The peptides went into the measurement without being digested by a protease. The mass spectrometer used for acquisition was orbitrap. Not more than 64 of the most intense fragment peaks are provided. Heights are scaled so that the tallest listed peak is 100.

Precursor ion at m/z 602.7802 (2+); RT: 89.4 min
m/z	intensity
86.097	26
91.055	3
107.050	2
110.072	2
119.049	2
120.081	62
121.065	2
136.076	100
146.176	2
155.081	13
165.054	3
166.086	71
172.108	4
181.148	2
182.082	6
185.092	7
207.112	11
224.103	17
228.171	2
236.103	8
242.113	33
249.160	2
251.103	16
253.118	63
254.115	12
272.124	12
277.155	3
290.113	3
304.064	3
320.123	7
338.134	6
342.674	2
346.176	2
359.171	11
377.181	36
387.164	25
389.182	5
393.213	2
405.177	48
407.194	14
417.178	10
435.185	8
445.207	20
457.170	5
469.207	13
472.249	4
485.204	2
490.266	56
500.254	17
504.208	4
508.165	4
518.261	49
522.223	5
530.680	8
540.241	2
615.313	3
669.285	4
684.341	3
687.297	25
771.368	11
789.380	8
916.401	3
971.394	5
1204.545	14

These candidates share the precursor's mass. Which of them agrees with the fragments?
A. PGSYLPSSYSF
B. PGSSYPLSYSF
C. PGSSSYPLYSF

Answer: A
Count the b and y ions that match: 9 for A, 5 for B and 5 for C.

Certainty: 0.99
Annotated peaks: immonium L/I at 86.097, immonium F at 120.081, immonium Y at 136.076, b2 at 155.081, y1 at 166.086, PS internal at 185.092, b3-H2O at 224.103, b3 at 242.113, YL-CO internal at 249.160, SY internal at 251.103, y2 at 253.118, PSS-H2O internal at 254.115, PSS internal at 272.124, YL internal at 277.155, SSY-H2O internal at 320.123, SSY internal at 338.134, a4 at 377.181, b4-H2O at 387.164, b4 at 405.177, PSSY internal at 435.185, y4-H2O at 485.204, a5 at 490.266, b5-H2O at 500.254, b5 at 518.261, PSSYS internal at 522.223, b6 at 615.313, y6-H2O at 669.285, b7-H2O at 684.341, y6 at 687.297, b8-H2O at 771.368, b8 at 789.380, parent at 1204.545